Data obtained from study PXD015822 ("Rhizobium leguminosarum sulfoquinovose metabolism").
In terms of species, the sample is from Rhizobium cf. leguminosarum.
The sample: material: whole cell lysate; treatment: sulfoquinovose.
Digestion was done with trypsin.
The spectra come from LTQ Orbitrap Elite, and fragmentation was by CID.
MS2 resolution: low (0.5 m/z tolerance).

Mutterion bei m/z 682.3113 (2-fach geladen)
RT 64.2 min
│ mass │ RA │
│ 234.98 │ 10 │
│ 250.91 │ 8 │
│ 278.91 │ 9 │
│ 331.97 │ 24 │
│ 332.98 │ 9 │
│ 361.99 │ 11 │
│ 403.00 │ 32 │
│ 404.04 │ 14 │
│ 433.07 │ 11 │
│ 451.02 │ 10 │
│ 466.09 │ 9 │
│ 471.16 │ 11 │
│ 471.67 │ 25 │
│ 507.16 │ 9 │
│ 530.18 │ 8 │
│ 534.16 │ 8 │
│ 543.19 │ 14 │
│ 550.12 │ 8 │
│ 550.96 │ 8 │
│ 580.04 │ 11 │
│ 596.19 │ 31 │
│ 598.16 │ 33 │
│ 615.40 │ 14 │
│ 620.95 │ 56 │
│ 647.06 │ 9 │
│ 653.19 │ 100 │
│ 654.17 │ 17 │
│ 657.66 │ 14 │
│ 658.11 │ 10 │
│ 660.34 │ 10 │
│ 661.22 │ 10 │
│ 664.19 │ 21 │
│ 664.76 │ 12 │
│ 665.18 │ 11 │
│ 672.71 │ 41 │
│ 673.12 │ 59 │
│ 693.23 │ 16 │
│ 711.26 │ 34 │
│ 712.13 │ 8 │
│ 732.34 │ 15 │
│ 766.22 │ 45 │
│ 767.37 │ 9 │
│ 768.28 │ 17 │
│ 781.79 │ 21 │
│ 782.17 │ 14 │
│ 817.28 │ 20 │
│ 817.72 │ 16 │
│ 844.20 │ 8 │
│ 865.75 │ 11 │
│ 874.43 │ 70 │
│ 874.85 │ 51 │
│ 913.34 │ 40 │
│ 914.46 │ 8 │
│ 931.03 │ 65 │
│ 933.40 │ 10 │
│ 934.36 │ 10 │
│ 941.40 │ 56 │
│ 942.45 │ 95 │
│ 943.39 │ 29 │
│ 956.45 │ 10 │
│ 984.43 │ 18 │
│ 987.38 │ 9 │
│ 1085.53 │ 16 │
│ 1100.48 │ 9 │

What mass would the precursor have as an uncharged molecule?
Neutral mass = 2 × (m/z − 1.00728) = 1362.608 Da.

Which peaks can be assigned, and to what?
596.19 = y5 | 653.19 = y6 +G | 766.22 = y7 +I | 913.34 = y8 +F | 984.43 = y9 +A | 1085.53 = y10 +T | 543.19 = y10++ | 278.91 = b2 +DY | 451.02 = b4 +TA | 598.16 = b5 +F | 711.26 = b6 +I | 768.28 = b7 +G | 534.16 = y10-H2O++ | 361.99 = b3-H2O | 433.07 = b4-H2O | 693.23 = b6-H2O | 673.12 = precursor-H2O++ | 654.17 = y6 M+1 | 712.13 = b6 M+1 | 767.37 = y7 M+1 | 914.46 = y8 M+1

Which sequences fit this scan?
DYTAFIGGDNYK
Confidence in the match: very strong

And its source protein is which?
ABC transporter substrate-binding protein (A4U53_25600, A0A179BMG6, Rhizobium leguminosarum), residues 142 to 153 (other genes whose proteins hold it: 9).

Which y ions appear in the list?
y5, y6, y7, y8, y9 and y10.

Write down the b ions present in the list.
b2, b4, b5, b6 and b7.

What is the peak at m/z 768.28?
m/z 768.28: b7, the first 7 residues (DYTAFIG), charge 1+.